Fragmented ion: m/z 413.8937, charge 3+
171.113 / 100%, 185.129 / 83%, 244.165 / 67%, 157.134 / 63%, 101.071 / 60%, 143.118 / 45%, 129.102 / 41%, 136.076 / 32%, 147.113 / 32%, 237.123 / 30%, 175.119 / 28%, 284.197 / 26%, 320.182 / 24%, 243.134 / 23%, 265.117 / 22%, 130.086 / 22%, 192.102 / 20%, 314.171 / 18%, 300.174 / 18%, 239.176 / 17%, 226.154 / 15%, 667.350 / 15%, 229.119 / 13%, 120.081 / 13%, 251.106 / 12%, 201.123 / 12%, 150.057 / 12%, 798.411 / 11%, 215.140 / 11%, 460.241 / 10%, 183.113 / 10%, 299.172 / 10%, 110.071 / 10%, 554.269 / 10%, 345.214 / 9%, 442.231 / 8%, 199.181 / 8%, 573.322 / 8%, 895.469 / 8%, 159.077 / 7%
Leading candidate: PNREGLLDTPK
Estimated confidence: 0.99
Next best: -
Monoisotopic mass: 1238.6619 Da | Mass error: -2.1 ppm | Share of listed intensity explained: 25% | Cleavages seen: 6 of 10 | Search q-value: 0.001 | From protein: GTP cyclohydrolase 1 (folE, P19465) | Species: Bacillus subtilis | Measured neutral mass: 1238.659 Da | Order not fixed by the main ion series: P1-G5
Interpreted peaks:
ion	m/z
y_1-H2O	129.102
y_1-NH3	130.086
y_1	147.113
y_2-H2O	226.154
y_2	244.165
y_3	345.214
y_4-H2O	442.231
y_4	460.241
b_5	554.269
y_5	573.322
b_6	667.350
b_8	895.469

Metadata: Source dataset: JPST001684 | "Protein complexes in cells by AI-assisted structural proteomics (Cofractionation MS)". The sample under study is from Bacillus subtilis subsp. subtilis str. 168. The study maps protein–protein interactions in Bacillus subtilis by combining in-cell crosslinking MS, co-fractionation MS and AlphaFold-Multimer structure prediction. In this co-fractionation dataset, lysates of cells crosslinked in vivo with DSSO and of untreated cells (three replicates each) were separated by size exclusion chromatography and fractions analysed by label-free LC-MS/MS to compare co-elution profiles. Experimental condition: strain: 168. Proteins were digested with trypsin. The instrument in this experiment was Q Exactive.